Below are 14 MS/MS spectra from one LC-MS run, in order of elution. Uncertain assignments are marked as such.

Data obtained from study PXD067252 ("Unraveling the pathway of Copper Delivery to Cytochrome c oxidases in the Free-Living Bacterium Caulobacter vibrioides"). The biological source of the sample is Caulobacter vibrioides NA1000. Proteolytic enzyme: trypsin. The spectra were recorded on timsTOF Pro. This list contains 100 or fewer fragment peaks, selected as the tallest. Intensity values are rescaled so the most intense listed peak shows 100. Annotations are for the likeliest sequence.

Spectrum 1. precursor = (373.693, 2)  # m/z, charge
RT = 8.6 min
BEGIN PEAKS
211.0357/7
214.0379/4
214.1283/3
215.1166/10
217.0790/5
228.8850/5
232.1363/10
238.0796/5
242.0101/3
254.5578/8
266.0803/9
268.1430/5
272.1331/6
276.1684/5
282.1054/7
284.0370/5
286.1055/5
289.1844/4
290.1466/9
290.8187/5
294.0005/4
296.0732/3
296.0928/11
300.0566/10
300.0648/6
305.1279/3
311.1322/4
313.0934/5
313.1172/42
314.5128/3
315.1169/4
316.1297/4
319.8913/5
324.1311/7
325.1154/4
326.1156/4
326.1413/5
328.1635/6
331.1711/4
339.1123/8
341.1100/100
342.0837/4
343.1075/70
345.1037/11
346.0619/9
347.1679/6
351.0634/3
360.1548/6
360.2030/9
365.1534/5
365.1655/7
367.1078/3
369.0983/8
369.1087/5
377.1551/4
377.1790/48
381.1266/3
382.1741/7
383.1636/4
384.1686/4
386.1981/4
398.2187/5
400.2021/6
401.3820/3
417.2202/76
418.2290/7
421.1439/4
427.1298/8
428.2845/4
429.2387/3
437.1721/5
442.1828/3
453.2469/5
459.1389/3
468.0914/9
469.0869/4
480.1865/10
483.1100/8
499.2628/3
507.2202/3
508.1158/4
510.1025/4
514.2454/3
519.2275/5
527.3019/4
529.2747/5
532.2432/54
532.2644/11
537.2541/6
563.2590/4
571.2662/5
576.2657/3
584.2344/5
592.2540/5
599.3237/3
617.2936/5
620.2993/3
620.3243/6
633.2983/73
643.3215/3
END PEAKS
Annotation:
y2-H2O: 214.1283
y2-NH3: 215.1166
y2: 232.1363
y3: 360.2030
y4: 417.2202
y5-H2O: 514.2454
y5: 532.2432
y6: 633.2983
ID: LTDGQGR - moderate
Measured neutral mass: 745.371 Da

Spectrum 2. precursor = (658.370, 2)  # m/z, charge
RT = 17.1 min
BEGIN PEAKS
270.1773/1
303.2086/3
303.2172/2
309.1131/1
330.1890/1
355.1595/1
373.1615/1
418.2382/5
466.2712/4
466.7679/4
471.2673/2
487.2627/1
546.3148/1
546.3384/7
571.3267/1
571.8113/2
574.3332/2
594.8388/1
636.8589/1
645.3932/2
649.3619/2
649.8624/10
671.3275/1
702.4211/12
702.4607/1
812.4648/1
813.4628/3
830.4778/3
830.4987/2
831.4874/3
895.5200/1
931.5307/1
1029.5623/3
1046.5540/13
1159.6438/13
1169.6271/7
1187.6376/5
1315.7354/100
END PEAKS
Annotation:
b3: 270.1773
y2: 303.2172
y3: 418.2382
y8++: 466.2712
y4: 546.3384
y10-H2O++: 571.3267
y10-NH3++: 571.8113
y5: 645.3932
parent-H2O++: 649.3619
parent-NH3++: 649.8624
b7: 671.3275
y6: 702.4211
y7-H2O: 812.4648
y7-NH3: 813.4628
y7: 830.4778
y8: 931.5307
y9: 1046.5540
y10: 1159.6438
b11: 1169.6271
parent: 1315.7354
ID: GVLDTQGVKDRK - very high
Bonds covered: 10 of 11 | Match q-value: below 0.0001 | Protein match: Small ribosomal subunit protein uS12 (rpsL, B8H416) | Measured neutral mass: 1314.725 Da | Order taken from the database: G1-V2

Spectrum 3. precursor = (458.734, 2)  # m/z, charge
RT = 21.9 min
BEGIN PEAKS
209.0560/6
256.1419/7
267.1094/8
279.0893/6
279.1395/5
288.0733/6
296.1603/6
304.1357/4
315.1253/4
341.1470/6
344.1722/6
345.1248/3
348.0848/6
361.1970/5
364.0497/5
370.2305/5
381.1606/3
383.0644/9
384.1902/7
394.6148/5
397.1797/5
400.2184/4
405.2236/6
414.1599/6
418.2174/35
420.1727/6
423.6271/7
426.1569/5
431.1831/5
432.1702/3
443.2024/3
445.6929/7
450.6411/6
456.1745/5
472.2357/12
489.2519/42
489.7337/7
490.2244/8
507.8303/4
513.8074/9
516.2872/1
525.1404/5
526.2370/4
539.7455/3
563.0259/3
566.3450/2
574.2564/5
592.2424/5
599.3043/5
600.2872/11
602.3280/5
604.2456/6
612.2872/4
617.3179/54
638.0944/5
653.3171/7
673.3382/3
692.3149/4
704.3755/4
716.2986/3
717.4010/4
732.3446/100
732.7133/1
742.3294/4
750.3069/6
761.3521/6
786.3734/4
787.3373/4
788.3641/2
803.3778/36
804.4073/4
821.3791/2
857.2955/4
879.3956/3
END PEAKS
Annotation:
y2-NH3: 344.1722
y2: 361.1970
y3: 418.2174
internal QAGW: 443.2024
y4-NH3: 472.2357
y4: 489.2519
y5-NH3: 600.2872
y5: 617.3179
y6: 732.3446
y7: 803.3778
ID: LADQAGWR - very high
Bonds covered: 6 of 7 | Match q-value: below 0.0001 | Protein match: Molybdopterin converting factor, small subunit (moaD, A0A0H3C533) | Measured neutral mass: 915.453 Da | Order taken from the database: W7-R8

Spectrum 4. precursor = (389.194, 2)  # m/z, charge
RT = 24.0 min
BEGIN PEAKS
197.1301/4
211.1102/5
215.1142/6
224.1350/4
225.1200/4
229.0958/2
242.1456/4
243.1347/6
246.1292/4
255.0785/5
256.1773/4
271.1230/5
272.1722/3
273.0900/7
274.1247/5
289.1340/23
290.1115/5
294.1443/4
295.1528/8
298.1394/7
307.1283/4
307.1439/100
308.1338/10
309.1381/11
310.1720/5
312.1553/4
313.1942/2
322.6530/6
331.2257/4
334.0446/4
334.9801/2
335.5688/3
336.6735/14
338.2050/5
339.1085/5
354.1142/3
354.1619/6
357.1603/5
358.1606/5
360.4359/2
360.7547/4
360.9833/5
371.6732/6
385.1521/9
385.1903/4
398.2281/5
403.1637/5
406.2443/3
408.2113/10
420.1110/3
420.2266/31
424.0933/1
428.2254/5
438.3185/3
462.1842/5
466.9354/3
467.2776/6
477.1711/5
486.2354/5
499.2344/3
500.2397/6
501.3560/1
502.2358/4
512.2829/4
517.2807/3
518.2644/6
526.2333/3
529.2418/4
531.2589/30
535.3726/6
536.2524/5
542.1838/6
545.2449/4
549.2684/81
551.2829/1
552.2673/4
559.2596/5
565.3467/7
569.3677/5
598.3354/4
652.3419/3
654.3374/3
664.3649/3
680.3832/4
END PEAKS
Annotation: none
ID: unassigned
Measured neutral mass: 776.373 Da

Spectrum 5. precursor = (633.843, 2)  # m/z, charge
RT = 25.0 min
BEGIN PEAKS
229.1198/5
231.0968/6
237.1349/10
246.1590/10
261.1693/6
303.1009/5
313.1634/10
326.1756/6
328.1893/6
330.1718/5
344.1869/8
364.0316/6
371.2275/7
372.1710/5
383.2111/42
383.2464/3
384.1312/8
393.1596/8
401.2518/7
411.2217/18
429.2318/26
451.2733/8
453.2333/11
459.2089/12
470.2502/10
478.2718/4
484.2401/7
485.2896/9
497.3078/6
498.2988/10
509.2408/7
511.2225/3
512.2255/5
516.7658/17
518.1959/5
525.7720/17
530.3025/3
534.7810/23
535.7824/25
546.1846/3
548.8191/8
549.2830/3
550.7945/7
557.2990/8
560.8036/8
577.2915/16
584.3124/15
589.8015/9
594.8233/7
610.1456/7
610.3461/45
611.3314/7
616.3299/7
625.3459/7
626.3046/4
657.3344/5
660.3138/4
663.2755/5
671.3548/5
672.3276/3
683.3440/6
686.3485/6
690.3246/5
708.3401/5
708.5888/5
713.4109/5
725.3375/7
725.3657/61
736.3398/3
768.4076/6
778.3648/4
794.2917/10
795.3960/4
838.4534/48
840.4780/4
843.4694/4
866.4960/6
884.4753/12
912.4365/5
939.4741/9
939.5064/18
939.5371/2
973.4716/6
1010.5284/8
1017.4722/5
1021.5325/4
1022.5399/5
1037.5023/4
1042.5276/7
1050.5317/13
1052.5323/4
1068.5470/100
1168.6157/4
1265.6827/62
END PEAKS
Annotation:
internal VE: 229.1198
internal ET: 231.0968
y2: 246.1590
b3: 328.1893
y3: 383.2111
b4-H2O: 411.2217
b4: 429.2318
internal ETLD: 459.2089
y8++: 470.2502
y9-H2O++: 525.7720
y9++: 534.7810
y10++: 584.3124
y5: 610.3461
b6: 657.3344
y6-NH3: 708.3401
y6: 725.3657
y7: 838.4534
b8: 884.4753
y8: 939.5064
b9: 1021.5325
b9 isotope: 1022.5399
y9-H2O: 1050.5317
y9: 1068.5470
ID: VVETLDNLHAR - very high
Bonds covered: 8 of 10 | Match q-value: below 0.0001 | Protein match: Uncharacterized protein (CCNA_03724, A0A0H3CFR8) | Measured neutral mass: 1265.671 Da | Order taken from the database: N7-L8, A10-R11

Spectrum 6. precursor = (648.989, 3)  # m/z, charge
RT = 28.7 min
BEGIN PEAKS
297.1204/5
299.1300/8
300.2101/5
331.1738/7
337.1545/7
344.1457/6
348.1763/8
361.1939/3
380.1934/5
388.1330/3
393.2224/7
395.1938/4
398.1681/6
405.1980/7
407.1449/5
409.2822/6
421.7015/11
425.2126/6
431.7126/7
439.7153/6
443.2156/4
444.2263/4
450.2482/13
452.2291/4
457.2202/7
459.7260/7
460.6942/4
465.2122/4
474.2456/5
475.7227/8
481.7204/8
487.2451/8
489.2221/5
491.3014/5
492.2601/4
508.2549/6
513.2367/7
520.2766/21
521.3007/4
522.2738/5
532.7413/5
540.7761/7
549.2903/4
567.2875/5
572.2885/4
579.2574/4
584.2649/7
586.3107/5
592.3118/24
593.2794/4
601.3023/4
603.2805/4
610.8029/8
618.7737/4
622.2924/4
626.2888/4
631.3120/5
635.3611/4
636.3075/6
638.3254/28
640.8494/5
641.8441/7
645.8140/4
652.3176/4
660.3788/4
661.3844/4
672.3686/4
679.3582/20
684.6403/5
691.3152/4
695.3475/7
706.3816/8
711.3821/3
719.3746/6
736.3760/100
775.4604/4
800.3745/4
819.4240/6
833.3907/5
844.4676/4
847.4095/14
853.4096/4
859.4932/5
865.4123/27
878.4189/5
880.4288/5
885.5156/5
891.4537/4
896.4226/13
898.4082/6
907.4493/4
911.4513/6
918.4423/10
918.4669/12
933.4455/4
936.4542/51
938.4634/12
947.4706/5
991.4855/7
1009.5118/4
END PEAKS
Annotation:
y7-H2O++: 331.1738
b8++: 348.1763
y3: 393.2224
b10++: 405.1980
b11-H2O++: 439.7153
y4: 450.2482
y10-H2O++: 459.7260
b5-H2O: 492.2601
b13++: 540.7761
b6: 567.2875
y6: 592.3118
b7: 638.3254
y15-NH3++: 645.8140
y7: 679.3582
b8: 695.3475
y8: 736.3760
y9-H2O: 847.4095
y9: 865.4123
b11-H2O: 878.4189
b11: 896.4226
y10-H2O: 918.4423
y10: 936.4542
b12-H2O: 991.4855
b12: 1009.5118
ID: AHSTLGAGGGSLAEGSAAGFAR - very high
Bonds covered: 12 of 21 | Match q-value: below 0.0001 | Protein match: 2-dehydro-3-deoxygalactonokinase (CCNA_00826, A0A0H3C6M3) | Measured neutral mass: 1943.945 Da | Order taken from the database: A1-G6, F20-R22

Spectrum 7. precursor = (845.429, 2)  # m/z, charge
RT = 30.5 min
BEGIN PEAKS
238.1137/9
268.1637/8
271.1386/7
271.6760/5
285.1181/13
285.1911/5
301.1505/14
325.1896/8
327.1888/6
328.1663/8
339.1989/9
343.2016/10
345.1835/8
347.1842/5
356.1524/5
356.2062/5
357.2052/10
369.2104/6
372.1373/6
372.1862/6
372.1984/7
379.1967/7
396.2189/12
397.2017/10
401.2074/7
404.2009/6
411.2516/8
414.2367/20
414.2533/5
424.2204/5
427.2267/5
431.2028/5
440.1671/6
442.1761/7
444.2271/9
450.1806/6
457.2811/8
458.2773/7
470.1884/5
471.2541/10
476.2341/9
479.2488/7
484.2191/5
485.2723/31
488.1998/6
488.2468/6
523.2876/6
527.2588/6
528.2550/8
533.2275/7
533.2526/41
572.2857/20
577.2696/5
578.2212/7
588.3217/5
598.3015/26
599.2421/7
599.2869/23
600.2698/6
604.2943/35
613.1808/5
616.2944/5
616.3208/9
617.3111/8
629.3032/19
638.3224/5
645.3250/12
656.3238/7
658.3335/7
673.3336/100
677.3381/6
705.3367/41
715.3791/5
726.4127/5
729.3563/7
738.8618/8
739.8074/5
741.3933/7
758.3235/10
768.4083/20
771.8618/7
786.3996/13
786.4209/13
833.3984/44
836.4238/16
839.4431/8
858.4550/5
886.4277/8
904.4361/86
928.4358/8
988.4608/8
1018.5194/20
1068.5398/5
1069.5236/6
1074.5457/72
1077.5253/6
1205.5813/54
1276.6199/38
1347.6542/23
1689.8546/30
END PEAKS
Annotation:
internal QAA: 271.1386
internal TQA: 301.1505
b3-H2O: 325.1896
b3: 343.2016
internal TQAA: 372.1862
b4-H2O: 396.2189
b4: 414.2367
y4: 476.2341
b5: 485.2723
y5: 533.2526
a6: 588.3217
b6-H2O: 598.3015
b6-NH3: 599.2869
y6: 604.2943
b6: 616.3208
b7: 673.3336
y7: 705.3367
y15-H2O++: 729.3563
b8-H2O: 768.4083
b8: 786.4209
y8: 833.3984
parent-H2O++: 836.4238
b9-H2O: 839.4431
y9-H2O: 886.4277
y9: 904.4361
b11-H2O: 1068.5398
b11-NH3: 1069.5236
y11: 1074.5457
y12: 1205.5813
y13: 1276.6199
y14: 1347.6542
parent: 1689.8546
ID: LTQAAMGIAQTAGEEAK - very high
Bonds covered: 11 of 16 | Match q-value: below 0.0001 | Protein match: BMFP membrane fusogenic protein (CCNA_00526, A0A0H3C618) | Measured neutral mass: 1688.843 Da | Order taken from the database: L1-Q3, E14-K17

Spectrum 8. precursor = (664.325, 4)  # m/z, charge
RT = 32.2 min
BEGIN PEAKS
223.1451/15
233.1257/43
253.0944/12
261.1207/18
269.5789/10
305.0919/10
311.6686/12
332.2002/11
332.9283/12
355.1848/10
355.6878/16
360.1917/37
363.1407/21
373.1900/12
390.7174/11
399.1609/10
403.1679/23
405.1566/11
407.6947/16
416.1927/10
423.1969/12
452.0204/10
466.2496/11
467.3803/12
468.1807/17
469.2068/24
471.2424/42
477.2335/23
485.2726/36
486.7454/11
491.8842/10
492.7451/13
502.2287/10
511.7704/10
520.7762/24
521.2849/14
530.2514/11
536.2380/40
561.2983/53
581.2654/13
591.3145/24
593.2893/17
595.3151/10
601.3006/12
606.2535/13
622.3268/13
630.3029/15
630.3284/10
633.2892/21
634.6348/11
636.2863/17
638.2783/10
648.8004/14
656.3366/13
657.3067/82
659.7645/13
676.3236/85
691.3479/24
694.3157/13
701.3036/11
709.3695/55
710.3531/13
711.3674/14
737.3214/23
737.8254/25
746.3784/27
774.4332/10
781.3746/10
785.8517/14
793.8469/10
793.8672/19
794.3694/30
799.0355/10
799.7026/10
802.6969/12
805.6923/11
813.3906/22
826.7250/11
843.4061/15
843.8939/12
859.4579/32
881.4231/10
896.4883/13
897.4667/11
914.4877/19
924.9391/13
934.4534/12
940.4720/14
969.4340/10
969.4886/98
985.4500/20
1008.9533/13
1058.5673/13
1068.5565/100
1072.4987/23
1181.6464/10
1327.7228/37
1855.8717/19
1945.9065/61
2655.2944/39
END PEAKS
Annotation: none
ID: not identified
Measured neutral mass: 2653.271 Da

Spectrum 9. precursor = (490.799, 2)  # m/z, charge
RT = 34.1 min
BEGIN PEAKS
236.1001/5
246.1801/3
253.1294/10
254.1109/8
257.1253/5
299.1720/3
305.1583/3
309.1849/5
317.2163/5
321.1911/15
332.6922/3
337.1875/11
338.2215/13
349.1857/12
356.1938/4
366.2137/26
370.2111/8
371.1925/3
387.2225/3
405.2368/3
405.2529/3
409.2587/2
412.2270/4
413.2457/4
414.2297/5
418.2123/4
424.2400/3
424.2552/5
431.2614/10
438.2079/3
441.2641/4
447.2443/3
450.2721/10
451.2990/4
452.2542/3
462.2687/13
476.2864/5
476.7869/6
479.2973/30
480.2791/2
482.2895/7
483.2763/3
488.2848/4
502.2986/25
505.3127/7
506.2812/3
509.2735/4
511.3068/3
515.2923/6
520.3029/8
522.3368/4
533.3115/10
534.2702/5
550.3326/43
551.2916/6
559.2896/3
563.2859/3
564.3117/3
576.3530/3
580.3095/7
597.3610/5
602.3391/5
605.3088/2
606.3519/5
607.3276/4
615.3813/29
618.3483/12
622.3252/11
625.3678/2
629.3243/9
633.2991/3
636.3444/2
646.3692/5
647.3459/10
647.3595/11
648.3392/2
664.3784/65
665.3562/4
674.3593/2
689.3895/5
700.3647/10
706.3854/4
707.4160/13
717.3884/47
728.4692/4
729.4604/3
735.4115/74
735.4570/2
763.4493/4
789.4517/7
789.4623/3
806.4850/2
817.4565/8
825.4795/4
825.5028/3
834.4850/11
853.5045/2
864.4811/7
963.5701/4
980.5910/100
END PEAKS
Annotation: none
ID: no confident match
Measured neutral mass: 979.583 Da

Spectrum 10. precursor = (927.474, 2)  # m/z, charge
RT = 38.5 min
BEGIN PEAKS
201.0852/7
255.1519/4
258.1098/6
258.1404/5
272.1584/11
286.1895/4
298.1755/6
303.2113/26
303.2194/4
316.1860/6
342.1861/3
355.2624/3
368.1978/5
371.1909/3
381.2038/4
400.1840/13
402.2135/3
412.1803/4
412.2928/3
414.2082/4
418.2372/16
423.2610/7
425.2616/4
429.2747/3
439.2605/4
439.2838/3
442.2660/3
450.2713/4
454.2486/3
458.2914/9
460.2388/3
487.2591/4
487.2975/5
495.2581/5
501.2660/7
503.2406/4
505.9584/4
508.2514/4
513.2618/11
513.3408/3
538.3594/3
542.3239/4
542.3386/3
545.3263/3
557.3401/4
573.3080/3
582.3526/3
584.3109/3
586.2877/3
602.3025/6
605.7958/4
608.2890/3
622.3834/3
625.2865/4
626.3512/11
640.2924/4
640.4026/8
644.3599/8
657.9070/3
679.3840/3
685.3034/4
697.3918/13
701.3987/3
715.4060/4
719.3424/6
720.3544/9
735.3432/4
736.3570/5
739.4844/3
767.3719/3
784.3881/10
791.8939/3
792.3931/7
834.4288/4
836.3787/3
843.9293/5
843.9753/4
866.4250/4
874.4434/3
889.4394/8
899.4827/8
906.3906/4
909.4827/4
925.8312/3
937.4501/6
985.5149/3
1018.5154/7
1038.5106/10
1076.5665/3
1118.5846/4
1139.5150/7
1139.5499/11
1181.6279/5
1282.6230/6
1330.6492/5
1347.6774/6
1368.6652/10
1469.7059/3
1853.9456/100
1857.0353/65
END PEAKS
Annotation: none
ID: unidentified
Measured neutral mass: 1852.933 Da

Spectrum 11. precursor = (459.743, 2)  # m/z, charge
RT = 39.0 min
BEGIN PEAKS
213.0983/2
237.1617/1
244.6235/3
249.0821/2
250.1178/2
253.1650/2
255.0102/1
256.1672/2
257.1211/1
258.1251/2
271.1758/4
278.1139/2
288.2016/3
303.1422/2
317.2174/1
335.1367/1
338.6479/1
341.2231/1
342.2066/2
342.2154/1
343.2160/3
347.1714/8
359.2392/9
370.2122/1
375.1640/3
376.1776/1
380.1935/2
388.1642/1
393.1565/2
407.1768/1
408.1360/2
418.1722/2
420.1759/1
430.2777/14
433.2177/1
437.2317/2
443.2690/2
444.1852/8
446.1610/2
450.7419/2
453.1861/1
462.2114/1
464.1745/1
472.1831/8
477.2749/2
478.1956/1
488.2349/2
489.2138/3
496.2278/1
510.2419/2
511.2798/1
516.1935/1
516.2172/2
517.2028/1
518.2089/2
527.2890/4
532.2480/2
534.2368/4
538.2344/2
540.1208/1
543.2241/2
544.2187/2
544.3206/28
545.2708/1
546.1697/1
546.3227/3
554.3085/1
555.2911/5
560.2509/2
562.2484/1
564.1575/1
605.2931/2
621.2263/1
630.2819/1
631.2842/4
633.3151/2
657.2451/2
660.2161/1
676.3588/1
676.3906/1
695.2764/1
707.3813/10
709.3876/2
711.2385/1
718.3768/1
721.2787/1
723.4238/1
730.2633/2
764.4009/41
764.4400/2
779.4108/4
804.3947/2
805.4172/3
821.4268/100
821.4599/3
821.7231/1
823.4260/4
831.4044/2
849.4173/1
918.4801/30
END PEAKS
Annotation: none
ID: no reliable match
Measured neutral mass: 917.471 Da

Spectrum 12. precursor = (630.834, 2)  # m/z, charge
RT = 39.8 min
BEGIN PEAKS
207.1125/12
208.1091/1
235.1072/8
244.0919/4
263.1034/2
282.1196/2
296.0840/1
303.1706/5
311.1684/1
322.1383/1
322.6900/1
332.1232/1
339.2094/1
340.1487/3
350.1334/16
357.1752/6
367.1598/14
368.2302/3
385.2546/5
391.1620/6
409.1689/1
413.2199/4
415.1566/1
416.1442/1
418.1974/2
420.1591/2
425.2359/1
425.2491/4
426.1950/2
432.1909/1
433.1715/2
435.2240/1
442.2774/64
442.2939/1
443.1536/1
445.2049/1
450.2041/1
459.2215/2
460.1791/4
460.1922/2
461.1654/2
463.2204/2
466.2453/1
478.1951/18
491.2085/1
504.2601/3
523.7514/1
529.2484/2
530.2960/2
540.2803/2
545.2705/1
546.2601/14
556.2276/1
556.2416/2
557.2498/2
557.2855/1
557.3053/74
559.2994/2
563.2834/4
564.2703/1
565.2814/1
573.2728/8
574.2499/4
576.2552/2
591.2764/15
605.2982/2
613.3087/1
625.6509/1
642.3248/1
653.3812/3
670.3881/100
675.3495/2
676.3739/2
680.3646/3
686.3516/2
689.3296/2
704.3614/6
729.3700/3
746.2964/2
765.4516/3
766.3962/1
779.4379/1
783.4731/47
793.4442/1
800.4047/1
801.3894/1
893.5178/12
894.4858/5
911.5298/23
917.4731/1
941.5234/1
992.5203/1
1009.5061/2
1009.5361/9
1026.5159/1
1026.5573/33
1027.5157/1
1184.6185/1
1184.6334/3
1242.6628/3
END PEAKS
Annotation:
y3-NH3: 368.2302
y3: 385.2546
internal M(+15.99)DK: 391.1620
b4-H2O: 460.1922
b4-NH3: 461.1654
b4: 478.1951
a5: 563.2834
b5-H2O: 573.2728
b5-NH3: 574.2499
b5: 591.2764
y6: 670.3881
y7-H2O: 765.4516
y7: 783.4731
ID: SM(+15.99)DKISPTLPR - high
Bonds covered: 3 of 10 | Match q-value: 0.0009 | Protein match: Monofunctional biosynthetic peptidoglycan transglycosylase (B7Z12_09780, A0A258D776) | Measured neutral mass: 1259.653 Da | Order taken from the database: S1-K4, S6-T8, L9-R11

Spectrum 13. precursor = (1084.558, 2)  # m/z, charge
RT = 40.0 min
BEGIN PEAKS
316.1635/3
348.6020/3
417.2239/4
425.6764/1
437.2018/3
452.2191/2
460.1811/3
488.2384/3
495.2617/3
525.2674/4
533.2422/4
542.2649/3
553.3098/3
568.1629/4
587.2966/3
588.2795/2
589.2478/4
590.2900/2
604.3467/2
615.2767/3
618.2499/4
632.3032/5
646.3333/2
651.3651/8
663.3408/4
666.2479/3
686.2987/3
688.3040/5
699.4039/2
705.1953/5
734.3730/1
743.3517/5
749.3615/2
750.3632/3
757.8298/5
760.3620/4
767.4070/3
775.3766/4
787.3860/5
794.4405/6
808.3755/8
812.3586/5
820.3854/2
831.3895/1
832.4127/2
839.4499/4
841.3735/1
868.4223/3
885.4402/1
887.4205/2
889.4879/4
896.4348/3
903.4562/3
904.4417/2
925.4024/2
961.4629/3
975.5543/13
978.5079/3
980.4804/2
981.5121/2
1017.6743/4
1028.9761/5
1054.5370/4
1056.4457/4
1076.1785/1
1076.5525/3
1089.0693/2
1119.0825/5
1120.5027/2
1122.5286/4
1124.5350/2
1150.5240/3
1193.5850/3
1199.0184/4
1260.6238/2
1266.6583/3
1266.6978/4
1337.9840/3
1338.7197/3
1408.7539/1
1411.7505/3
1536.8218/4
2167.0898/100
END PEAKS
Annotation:
b5: 533.2422
b6-NH3: 615.2767
b6: 632.3032
y5: 651.3651
b7-NH3: 743.3517
b7: 760.3620
b8-CH4SO: 767.4070
b8: 831.3895
y8: 975.5543
b11: 1122.5286
b12: 1193.5850
y11: 1266.6583
y13: 1408.7539
y14: 1536.8218
ID: NTVAM(+15.99)VQAAGYAPQVVEYLK - high
Bonds covered: 8 of 19 | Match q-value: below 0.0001 | Protein match: Arsenate reductase (CCNA_01571, A0A0H3C8A8) | Measured neutral mass: 2167.101 Da | Order taken from the database: N1-M5, G10-Y11, P13-V15, V16-K20

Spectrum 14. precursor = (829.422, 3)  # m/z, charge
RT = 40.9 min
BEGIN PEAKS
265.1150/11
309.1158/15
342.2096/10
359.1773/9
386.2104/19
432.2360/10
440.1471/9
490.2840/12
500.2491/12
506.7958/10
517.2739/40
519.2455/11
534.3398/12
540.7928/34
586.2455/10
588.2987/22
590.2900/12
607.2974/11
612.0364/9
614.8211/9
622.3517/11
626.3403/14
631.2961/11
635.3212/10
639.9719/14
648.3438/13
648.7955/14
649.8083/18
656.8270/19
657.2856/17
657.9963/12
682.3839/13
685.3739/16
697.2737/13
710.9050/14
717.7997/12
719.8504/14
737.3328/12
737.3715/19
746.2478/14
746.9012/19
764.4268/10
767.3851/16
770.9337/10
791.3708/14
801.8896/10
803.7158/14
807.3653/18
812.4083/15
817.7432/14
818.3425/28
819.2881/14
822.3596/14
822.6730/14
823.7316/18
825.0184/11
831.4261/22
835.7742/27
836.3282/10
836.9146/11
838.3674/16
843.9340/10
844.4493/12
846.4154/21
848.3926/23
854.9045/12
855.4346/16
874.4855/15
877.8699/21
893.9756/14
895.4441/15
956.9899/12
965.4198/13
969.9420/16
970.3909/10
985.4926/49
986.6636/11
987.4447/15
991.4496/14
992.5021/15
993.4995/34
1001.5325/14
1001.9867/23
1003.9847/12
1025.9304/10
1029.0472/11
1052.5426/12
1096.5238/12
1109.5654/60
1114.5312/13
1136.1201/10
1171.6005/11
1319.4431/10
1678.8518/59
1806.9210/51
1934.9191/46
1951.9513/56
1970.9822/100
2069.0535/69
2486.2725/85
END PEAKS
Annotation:
b5-NH3: 500.2491
b5: 517.2739
y9++: 540.7928
y12++: 682.3839
y13++: 746.9012
y6-NH3: 767.3851
b7-NH3: 791.3708
parent-NH3+++: 823.7316
y15-NH3++: 831.4261
b8-NH3: 848.3926
y7: 855.4346
y16-NH3++: 895.4441
y17++: 985.4926
y15: 1678.8518
y16: 1806.9210
y17-H2O: 1951.9513
y18: 2069.0535
ID: GNVFVYQGEELGLPQAHVPFER - high
Bonds covered: 8 of 21 | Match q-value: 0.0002 | Protein match: Alpha-glucosidase (CCNA_02368, A0A0H3CAH1) | Measured neutral mass: 2485.244 Da | Order taken from the database: G1-F4, G8-E9, L11-L13, P14-Q15, A16-R22